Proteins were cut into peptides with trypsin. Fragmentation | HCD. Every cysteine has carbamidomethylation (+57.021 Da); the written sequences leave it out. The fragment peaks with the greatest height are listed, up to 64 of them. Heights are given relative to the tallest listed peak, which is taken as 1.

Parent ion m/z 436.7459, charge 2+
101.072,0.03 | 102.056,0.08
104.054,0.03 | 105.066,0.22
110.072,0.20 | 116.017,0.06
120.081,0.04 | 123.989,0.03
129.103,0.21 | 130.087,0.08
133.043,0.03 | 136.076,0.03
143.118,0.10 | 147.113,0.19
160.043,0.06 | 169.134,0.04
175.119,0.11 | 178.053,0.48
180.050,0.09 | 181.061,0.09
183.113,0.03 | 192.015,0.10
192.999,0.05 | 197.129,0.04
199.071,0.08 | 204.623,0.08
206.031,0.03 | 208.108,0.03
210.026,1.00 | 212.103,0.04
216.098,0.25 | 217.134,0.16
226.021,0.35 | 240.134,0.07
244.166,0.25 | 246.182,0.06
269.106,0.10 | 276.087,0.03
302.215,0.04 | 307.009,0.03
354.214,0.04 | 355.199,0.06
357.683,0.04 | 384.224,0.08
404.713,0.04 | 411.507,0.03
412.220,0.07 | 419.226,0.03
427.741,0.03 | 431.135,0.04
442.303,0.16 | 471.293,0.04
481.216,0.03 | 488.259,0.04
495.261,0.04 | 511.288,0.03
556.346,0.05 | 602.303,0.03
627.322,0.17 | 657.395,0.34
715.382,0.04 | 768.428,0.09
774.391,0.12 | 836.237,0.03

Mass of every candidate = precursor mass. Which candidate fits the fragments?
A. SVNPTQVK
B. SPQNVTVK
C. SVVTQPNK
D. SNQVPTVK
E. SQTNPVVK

E (SQTNPVVK). b and y ions matched to peaks: 3 for A, 3 for B, 1 for C, 3 for D and 6 for E.

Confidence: confident, 99%
Annotation:
imm. Q: 101.072
y1-18: 129.103
y1-17: 130.087
y1: 147.113
b2-17: 199.071
b2: 216.098
y2: 246.182
y7-18^2+: 384.224
int. TNPV: 412.220
precursor-18^2+: 427.741
y4: 442.303
y5: 556.346
y6: 657.395
y7-17: 768.428